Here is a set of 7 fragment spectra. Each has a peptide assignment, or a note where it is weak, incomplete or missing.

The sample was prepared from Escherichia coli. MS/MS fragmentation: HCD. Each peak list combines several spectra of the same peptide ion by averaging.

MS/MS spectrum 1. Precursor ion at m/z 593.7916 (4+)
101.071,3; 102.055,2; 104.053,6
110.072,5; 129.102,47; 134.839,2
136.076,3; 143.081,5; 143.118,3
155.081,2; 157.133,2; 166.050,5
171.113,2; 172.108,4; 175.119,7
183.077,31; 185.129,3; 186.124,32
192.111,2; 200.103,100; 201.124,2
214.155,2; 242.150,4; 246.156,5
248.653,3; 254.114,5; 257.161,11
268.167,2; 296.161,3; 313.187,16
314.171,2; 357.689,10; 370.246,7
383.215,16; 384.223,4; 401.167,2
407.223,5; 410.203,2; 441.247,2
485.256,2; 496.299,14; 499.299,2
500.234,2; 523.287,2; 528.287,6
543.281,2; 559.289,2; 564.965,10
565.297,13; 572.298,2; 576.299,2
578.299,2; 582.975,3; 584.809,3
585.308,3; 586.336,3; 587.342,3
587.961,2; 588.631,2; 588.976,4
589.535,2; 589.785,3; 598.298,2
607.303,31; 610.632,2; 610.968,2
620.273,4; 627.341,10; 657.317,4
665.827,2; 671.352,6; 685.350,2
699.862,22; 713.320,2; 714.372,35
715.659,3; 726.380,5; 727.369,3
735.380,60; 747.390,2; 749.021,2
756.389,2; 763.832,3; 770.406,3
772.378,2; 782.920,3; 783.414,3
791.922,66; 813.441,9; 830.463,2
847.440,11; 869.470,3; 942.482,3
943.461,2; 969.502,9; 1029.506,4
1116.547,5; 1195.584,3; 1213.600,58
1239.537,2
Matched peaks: no ion series assigned
Possible peptides: unknown

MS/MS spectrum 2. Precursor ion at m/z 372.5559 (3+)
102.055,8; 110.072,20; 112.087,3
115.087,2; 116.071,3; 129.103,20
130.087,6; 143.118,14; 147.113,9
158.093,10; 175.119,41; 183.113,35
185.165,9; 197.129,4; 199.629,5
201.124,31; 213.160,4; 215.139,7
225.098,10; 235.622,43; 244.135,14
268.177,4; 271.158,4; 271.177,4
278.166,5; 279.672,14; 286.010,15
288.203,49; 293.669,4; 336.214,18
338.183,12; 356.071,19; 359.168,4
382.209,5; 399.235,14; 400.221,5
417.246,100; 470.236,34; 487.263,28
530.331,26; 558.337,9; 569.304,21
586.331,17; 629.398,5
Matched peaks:
y1 +R	175.119
y2 +I	288.203
y3 +E	417.246
y4 +I	530.331
y5 +V	629.398
b4	487.263
b4++	244.135
b5 +V	586.331
b5++	293.669
y1-NH3	158.093
y2-NH3	271.177
y3-H2O	399.235
y3-NH3	400.221
b2-NH3	268.177
b4-NH3	470.236
b4-NH3++	235.622
b5-NH3	569.304
parent++	558.337
internal VI-CO	185.165
internal VI	213.160
internal RSD	359.168
imm. E	102.055
imm. R-NH3	112.087
Possible peptides:
1. KRSDVIEIR (confident, 99%)
Source protein: Pyruvate kinase I (pykF, P0AD61)

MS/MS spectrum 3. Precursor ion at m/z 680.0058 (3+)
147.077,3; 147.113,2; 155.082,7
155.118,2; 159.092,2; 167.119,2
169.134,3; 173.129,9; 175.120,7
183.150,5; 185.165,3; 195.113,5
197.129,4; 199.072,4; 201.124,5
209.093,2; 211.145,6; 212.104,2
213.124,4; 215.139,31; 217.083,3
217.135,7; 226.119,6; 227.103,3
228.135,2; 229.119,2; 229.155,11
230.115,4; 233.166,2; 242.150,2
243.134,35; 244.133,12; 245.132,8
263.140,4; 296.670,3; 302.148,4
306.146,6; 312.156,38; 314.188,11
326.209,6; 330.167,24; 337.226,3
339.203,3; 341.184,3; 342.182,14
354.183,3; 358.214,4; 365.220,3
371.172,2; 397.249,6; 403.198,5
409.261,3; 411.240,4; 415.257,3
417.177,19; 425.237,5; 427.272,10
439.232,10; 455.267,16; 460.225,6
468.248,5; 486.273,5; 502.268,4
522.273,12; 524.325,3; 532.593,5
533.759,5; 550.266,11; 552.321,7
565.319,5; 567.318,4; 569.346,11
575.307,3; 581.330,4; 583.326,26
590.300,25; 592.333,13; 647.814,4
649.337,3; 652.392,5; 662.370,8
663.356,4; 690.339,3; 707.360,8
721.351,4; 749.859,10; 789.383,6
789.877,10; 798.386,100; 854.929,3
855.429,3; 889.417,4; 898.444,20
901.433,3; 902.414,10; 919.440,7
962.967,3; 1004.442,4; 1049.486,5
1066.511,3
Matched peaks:
y1 +R	175.120
y4 +NRF	592.333
y4++	296.670
y5 +D	707.360
y5++	354.183
y7 +PD	919.440
y7++	460.225
y8 +F	1066.511
y8++	533.759
y9++ +I	590.300
y10++ +D	647.814
y11++ +F	721.351
y12++ +G	749.859
y13++ +P	798.386
y14++ +I	854.929
y15++ +S	898.444
y16++ +E	962.967
b2 +LE	243.134
b3 +S	330.167
y4-NH3	575.307
y5-NH3	690.339
y7-H2O	901.433
y7-NH3	902.414
y8-NH3	1049.486
y13-H2O++	789.383
y13-NH3++	789.877
b3-H2O	312.156
b4-H2O	425.237
a2	215.139
internal PG	155.082
internal SI-CO	173.129
internal IP-CO	183.150
internal ES-H2O	199.072
internal SI	201.124
internal IP	211.145
internal ES	217.083
internal FP-CO	217.135
internal DI	229.119
internal FP	245.132
internal PGF	302.148
internal IFP	358.214
internal PGFD	417.177
y14++ M+1	855.429
Possible peptides:
1. LESIPGFDIFPDDNRFR (confident, 99%)
Source protein: Thymidine phosphorylase (deoA, P07650)

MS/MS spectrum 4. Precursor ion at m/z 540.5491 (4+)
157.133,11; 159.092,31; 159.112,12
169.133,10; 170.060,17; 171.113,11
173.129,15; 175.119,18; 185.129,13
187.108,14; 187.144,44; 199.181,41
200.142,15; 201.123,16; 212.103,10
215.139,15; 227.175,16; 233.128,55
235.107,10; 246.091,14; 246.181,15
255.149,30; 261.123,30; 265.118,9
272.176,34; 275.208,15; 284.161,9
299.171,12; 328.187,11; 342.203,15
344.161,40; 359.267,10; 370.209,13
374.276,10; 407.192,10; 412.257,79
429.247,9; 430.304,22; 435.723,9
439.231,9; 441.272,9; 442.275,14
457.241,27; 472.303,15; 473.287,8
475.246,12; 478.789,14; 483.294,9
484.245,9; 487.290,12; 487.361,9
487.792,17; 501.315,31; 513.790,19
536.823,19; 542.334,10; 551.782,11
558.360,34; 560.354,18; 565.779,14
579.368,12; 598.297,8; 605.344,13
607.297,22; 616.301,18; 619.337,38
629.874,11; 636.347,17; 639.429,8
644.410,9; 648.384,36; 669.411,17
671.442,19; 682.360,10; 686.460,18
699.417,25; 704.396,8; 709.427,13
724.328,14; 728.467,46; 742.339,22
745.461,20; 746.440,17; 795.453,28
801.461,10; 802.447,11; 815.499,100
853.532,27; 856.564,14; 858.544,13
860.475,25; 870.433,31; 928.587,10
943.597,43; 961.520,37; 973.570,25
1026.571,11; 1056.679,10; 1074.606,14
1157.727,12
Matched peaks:
y2 +VK	246.181
y3 +L	359.267
y4 +A	430.304
y5 +Q	558.360
y6 +I	671.442
y7 +G	728.467
y8 +S	815.499
y9 +I	928.587
b5	682.360
b7 +ST	870.433
b7++	435.723
b8++ +P	484.245
b9++ +Y	565.779
b10++ +T	616.301
b8-H2O++	475.246
b10-H2O++	607.297
internal GIQ	299.171
internal GIQA	370.209
internal KYD	407.192
internal QALV	412.257
Possible peptides:
1. KKYDFSTPYTISGIQALVK (likely, 65%)
2. KYDFSTPYTISGIQALVKK (unlikely, 25%)
Another sequence also explains some of the peaks.

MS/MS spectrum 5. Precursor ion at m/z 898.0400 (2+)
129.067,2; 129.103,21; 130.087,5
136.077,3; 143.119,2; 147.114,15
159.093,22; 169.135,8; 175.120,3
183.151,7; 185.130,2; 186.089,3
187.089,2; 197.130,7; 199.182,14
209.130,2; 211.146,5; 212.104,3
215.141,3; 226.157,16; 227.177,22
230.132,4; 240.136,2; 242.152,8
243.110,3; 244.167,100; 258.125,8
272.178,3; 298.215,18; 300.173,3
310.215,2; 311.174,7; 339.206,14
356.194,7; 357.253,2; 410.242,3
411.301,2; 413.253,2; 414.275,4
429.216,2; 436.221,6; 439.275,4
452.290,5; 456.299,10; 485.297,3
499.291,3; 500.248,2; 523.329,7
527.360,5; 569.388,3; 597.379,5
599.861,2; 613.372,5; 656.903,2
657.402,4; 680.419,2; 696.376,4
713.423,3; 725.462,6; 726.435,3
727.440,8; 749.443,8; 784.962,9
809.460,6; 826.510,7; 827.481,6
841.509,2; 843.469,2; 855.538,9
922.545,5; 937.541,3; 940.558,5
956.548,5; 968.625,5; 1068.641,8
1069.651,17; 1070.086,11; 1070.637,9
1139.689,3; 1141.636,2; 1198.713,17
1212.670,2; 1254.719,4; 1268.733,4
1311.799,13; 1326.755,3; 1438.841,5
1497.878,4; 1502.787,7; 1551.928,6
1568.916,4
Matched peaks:
y1 +K	147.114
y2 +P	244.167
y3 +I	357.253
y4 +G	414.275
y5 +L	527.360
y7 +AE	727.440
y8 +K	855.538
y9 +L	968.625
y11 +ET	1198.713
y11++	599.861
y12 +L	1311.799
y13 +W	1497.878
y13++	749.443
y14 +A	1568.916
y14++	784.962
y15++ +L	841.509
b2 +LL	227.177
b3 +A	298.215
b5 +WL	597.379
b8 +ETL	940.558
b10 +KA	1139.689
b11 +E	1268.733
b13 +LG	1438.841
b14 +I	1551.928
y1-H2O	129.103
y1-NH3	130.087
y2-H2O	226.157
b7-H2O	809.460
b8-H2O	922.545
a2	199.182
a5	569.388
internal IP-CO	183.151
internal LA	185.130
internal TL-H2O	197.130
internal IP	211.146
internal TL	215.141
internal AW-CO	230.132
internal AW	258.125
internal WL-CO	272.178
internal WL	300.173
internal WLE	429.216
internal AWLE	500.248
imm. W	159.093
Possible peptides:
1. LLAWLETLKAELGIPK (confident, 99%)
Source protein: Bifunctional aldehyde-alcohol dehydrogenase AdhE (adhE, P0A9Q7)

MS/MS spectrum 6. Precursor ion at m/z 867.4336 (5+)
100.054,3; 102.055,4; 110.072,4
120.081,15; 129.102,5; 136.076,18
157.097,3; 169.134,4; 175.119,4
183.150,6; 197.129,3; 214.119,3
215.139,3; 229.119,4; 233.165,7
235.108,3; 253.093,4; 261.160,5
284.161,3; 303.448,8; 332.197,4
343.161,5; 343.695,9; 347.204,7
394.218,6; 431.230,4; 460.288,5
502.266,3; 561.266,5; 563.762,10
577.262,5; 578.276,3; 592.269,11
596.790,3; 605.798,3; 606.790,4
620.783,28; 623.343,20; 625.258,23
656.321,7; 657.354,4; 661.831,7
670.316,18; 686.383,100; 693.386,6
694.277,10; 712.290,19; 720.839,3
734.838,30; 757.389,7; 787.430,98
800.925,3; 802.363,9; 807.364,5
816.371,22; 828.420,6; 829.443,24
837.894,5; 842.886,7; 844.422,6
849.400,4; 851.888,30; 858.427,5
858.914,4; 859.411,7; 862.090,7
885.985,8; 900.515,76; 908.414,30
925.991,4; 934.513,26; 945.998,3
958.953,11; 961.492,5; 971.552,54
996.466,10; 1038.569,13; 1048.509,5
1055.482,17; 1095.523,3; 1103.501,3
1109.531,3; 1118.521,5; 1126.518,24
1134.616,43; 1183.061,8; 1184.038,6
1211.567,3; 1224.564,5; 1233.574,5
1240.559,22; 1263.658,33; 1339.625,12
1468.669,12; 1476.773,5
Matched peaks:
y1 +R	175.119
y10	1038.569
y13++ +PLH	693.386
y15++ +TN	800.925
y16++ +G	829.443
y17++ +L	885.985
y18++ +P	934.513
y18+++	623.343
b2 +LF	261.160
b3 +A	332.197
b17++	996.466
b19++ +PF	1118.521
b21++ +ET	1233.574
y18-NH3++	925.991
b19-H2O++	1109.531
b21-H2O++	1224.564
a2	233.165
imm. E	102.055
imm. H	110.072
imm. F	120.081
imm. Y	136.076
Possible peptides:
1. LFALDKM[Oxidation]AEGPFPEHYEPFETPLGTNPLHPNVISNPAAR (probable, 90%)
Source protein: Formate dehydrogenase-O major subunit (fdoG, P32176)

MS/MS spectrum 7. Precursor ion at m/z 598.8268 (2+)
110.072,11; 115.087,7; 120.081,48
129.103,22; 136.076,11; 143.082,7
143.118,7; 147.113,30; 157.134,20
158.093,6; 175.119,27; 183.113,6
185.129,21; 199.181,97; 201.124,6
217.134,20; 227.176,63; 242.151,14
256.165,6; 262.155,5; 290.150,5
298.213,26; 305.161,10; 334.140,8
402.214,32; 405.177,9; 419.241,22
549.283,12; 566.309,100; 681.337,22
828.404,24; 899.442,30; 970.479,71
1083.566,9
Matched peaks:
y1 +R	175.119
y3 +PF	419.241
y4 +F	566.309
y5 +D	681.337
y6 +F	828.404
y7 +A	899.442
y8 +A	970.479
y9 +L	1083.566
b2 +LL	227.176
b3 +A	298.213
y1-NH3	158.093
y2-NH3	305.161
y3-NH3	402.214
y4-NH3	549.283
a2	199.181
internal AA-CO	115.087
internal AA	143.082
internal LA-CO	157.134
internal LA	185.129
internal LAA	256.165
internal AAF	290.150
internal AFD	334.140
internal AAFD	405.177
imm. F	120.081
Possible peptides:
1. LLAAFDFPFR (confident, 99%)
Source protein: Large ribosomal subunit protein uL5 (rplE, P62399)